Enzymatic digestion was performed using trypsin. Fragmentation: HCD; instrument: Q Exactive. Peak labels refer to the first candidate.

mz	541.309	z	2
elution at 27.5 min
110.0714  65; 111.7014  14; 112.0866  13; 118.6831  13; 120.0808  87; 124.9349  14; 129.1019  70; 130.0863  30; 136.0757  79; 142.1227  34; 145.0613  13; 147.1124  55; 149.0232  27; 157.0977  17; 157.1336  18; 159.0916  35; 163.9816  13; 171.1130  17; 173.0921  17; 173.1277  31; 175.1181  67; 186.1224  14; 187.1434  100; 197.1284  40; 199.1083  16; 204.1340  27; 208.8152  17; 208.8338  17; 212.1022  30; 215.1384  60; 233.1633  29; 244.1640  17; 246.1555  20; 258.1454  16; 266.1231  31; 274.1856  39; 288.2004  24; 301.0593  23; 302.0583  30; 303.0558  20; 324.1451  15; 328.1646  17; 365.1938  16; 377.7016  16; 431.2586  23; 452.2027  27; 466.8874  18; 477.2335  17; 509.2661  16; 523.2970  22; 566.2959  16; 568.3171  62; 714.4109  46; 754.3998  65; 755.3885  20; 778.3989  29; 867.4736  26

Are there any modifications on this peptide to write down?
No, none.

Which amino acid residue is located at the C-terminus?
K (lysine).

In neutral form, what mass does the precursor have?
Neutral mass: 1080.603 Da; formula: (m/z − 1.00728) × 2.

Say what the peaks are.
187.1434 is a2; 129.1019 is y1-H2O; 754.3998 is y6; 110.0714 is imm H; 568.3171 is y5; 215.1384 is b2; 147.1124 is y1; 197.1284 is b2-H2O; 159.0916 is imm W; 130.0863 is y1-NH3; 204.1340 is y2; 452.2027 is internal-WHQ; 867.4736 is y7; 431.2586 is y4; 365.1938 is internal-HQV; 377.7016 is y6++; 186.1224 is y2-H2O

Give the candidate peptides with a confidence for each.
* ITLWHQVGK: strong, 90%

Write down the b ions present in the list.
b2.

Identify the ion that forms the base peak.
The peak at m/z 187.1434 is assigned to a2, which represents the first 2 residues (IT), charge 1+, minus CO.

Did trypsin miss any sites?
There are none.

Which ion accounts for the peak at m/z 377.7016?
The peak at m/z 377.7016 is the ion y6++, which here means the last 6 residues (WHQVGK), charge 2+.